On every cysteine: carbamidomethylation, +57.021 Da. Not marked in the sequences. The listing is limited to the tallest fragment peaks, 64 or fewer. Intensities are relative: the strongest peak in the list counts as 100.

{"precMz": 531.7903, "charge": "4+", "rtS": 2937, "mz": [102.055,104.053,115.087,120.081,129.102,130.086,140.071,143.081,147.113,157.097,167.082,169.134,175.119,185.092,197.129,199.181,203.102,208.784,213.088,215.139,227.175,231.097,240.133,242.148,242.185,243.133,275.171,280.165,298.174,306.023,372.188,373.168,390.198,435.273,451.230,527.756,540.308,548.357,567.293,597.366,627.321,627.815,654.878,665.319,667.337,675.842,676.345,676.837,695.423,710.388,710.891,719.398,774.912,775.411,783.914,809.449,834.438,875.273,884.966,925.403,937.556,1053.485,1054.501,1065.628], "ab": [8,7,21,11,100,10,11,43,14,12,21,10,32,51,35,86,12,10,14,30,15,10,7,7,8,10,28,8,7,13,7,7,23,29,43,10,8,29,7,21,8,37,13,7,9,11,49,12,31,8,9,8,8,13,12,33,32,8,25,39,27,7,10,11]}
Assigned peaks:
199.181: a2
834.438: y13^2+
175.119: y1
695.423: y5
435.273: y3
548.357: y4
937.556: y7
884.966: y14^2+
597.366: y9^2+
227.175: b2
775.411: y12-NH3^2+
654.878: y10^2+
783.914: y12^2+
1065.628: y8
120.081: Imm-F
710.891: y11-NH3^2+
710.388: y11-H2O^2+
540.308: b5-H2O
719.398: y11^2+
774.912: y12-H2O^2+
102.055: Imm-E
372.188: DKQ internal
Putative peptide: LLETTEEDKQKNFLFLR [0.99]
Modifications: none | Calculated mass: 2123.1263 Da | Precursor mass error: +2.7 ppm | Cleavages seen: 13 of 16 | Source protein: tRNA methyltransferase 10 homolog C (TRMT10C, Q7L0Y3) | Location: 165-181 | Organism: Homo sapiens | Measured neutral mass: 2123.132 Da | Order not fixed by the main ion series: K11-N12, F15-L16

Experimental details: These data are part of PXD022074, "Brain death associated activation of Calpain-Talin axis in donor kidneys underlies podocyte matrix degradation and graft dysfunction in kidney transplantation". This one is from Homo sapiens. Recorded for this sample: run type: fraction series; material: kidney cortex biopsy, pooled; fraction: gel slice 15. The digestion used trypsin. Data acquired on Q Exactive HF.